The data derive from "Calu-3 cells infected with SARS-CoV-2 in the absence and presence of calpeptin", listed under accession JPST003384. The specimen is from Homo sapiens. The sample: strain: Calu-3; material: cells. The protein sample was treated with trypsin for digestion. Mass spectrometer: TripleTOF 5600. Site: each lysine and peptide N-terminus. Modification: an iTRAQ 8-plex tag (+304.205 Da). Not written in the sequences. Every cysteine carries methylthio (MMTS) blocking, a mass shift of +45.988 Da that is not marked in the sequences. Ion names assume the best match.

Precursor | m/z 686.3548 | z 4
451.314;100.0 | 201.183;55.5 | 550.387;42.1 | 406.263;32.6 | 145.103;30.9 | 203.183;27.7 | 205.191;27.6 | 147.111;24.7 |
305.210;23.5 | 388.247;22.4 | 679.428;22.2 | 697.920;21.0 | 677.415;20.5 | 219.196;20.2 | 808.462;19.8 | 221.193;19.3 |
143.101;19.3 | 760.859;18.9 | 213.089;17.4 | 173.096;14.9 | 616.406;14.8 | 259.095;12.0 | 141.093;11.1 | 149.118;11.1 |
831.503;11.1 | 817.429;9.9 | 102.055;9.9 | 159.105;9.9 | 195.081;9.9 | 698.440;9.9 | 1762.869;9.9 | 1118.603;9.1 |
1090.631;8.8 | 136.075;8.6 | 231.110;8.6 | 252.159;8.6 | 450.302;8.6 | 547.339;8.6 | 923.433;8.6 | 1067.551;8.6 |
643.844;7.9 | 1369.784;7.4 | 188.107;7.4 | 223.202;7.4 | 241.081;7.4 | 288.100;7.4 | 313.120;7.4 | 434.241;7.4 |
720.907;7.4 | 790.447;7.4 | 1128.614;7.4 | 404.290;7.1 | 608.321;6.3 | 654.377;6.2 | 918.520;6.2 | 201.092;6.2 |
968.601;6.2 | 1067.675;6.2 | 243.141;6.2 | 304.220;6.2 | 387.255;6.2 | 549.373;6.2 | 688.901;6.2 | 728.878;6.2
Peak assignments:
451.314,y1
550.387,y2
679.428,y3
808.462,y4
1128.614,b4
608.321,b5++
760.859,b8++
817.429,b9++
1762.869,b10
790.447,y4-H2O
102.055,Imm-E
305.210,intact tag
Proposed sequence: KM(ox)EDSVGCLETAEEVK [0.99]
Theoretical neutral mass: 2741.4054 Da
Error: -5.6 ppm
Source protein: Myosin-9 (MYH9, P35579)